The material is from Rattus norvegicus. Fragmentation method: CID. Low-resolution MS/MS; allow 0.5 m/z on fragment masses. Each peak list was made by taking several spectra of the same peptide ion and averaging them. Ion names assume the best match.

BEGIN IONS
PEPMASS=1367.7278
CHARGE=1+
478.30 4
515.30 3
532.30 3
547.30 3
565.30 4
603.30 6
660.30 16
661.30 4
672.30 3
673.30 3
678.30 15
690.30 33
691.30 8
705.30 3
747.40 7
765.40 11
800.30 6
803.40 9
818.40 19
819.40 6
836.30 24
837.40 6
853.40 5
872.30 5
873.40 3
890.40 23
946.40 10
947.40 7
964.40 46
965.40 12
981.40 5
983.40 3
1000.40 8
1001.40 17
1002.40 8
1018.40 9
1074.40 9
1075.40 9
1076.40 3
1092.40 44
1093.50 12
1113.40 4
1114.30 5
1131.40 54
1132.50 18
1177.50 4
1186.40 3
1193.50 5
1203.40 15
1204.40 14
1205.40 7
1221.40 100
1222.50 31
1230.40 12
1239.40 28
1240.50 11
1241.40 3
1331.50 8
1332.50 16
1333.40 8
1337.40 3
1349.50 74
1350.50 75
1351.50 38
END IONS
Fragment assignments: 660.30 [b6-H2O], 661.30 [b6-H2O iso1], 678.30 [b6], 690.30 [y6], 691.30 [y6 iso1], 765.40 [b7], 803.40 [y7], 818.40 [b8-H2O], 819.40 [b8-H2O iso1], 836.30 [b8], 837.40 [b8 iso1], 890.40 [y8], 946.40 [b9-H2O], 947.40 [b9-H2O iso1], 964.40 [b9], 965.40 [b9 iso1], 1001.40 [y9-NH3], 1002.40 [y9-NH3 iso1], 1018.40 [y9], 1074.40 [b10-H2O], 1092.40 [b10], 1093.50 [b10 iso1], 1131.40 [y10], 1132.50 [y10 iso1], 1203.40 [b11-H2O], 1204.40 [b11-H2O iso1], 1221.40 [b11], 1222.50 [b11 iso1], 1230.40 [y11], 1349.50 [p-H2O], 1350.50 [p-NH3]
Peptide matches:
#1 HVIQSISAQQEK 0.99
Chemical formula: C58H98N18O20
Intensity explained: 77%
Bonds covered: 11 of 11
Taxon: Rattus norvegicus